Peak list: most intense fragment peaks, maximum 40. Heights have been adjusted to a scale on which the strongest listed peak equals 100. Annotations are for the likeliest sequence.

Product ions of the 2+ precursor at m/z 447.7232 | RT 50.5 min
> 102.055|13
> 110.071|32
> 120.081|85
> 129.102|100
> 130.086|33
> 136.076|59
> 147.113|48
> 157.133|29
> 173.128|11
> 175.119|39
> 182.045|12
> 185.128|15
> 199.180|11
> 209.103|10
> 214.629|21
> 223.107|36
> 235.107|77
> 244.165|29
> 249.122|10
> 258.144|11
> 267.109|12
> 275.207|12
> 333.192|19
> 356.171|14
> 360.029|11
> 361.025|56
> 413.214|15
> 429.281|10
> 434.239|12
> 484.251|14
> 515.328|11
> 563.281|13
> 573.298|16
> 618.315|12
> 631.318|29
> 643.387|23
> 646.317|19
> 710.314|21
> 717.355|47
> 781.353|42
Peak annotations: [(147.113, "y1"), (333.192, "y2"), (434.239, "y3"), (563.281, "y4"), (710.314, "y5"), (781.353, "y6"), (185.128, "b2"), (129.102, "y1-H2O"), (130.086, "y1-NH3"), (646.317, "y5-CH4SO"), (717.355, "y6-CH4SO"), (157.133, "a2"), (102.055, "imm. E")]
Peptide candidates:
- IAM(ox)ETWK (99%)
Monoisotopic mass: 893.4317 Da
Precursor error: +0.2 ppm
Bonds covered: 6 of 6
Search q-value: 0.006
Observed mass: 893.432 Da
Order taken from the database: none

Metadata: Protease: trypsin.